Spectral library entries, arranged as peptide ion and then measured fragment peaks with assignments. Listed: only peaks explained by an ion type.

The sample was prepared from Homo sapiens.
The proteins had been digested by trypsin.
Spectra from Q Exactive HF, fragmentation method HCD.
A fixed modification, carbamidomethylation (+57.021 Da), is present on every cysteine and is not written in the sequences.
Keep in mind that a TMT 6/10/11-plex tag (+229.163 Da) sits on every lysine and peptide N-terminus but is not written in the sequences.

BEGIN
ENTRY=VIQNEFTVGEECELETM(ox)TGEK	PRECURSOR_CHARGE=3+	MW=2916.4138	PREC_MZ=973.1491
          mz           RA   assignment
      120.08           48   immonium F
      133.04            8 immonium C(cam)
      157.10           10  internal-VG
      159.08            9  internal-TG
      173.13            8 internal-TV-CO
      187.07           21  internal-GE
      201.12           12  internal-TV
      215.14            9 internal-EL-CO
      230.17          100    whole tag
      231.11           13 internal-FT-H2O
      241.08            8 internal-EE-H2O
      243.13           13  internal-EL
      244.09            8  internal-NE
      249.09           10 internal-TM(ox)
      249.12            7  internal-FT
      259.09            7  internal-EE
      262.09            7 internal-EC-CO
      272.07           15 internal-EC-H2O
      290.08           26  internal-EC
      301.24           17           a1
      316.11            7 internal-GEE
      329.24           32           b1
      376.28           90           y1
      403.16           10 internal-CEL
      442.32           34           b2
      505.32           15           y2
      562.34           54           y3
      570.38           29           b3
      645.38            8       y4-H2O
      663.39           60           y4
      684.42           29           b4
      746.43           25     y5-CH4SO
      785.47           11           a5
      810.42            6           y5
      813.47           67           b5
      847.47           41     y6-CH4SO
      911.47            9           y6
      932.54            9           a6
      960.54           32           b6
      976.52           20     y7-CH4SO
     1022.51            8       y7-H2O
     1033.59            6           a7
     1043.57           38       b7-H2O
     1061.58           38           b7
     1089.60            8     y8-CH4SO
     1132.66            8           a8
     1142.64           18       b8-H2O
     1160.65           12           b8
     1217.67            7           b9
     1346.71            6          b10
END
Assignment confidence: 0.99

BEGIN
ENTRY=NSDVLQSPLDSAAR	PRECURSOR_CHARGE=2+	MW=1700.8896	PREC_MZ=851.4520
          mz           RA   assignment
      158.09            8       y1-NH3
      175.12           23           y1
      229.13            6       y2-NH3
      230.17          100    whole tag
      302.13            3 internal-SDV
      316.22            4           a1
      326.17            9 internal-PLD
      344.21            8           b1
      386.21            3       y4-H2O
      387.20            2       y4-NH3
      403.25            4           a2
      404.23           54           y4
      413.20            6 internal-SPLD
      431.24            5           b2
      519.25            3           y5
      529.25            3       b3-NH3
      546.27           54           b3
      617.35            3           a4
      645.34           25           b4
      712.36            2       y7-NH3
      729.39            9           y7
      730.43            4           a5
      758.42           18           b5
      816.42            8           y8
      842.45            3   prec-H2O²⁺
      842.94            4   prec-NH3²⁺
      858.49            3           a6
      886.48           14           b6
      927.45            3       y9-NH3
      944.48            4           y9
      955.51            4       b7-H2O
      973.52           10           b7
     1057.56            6          y10
     1156.63           15          y11
     1271.66            3          y12
     1298.68            3          b10
     1358.69            4          y13
END
Assignment confidence: 0.99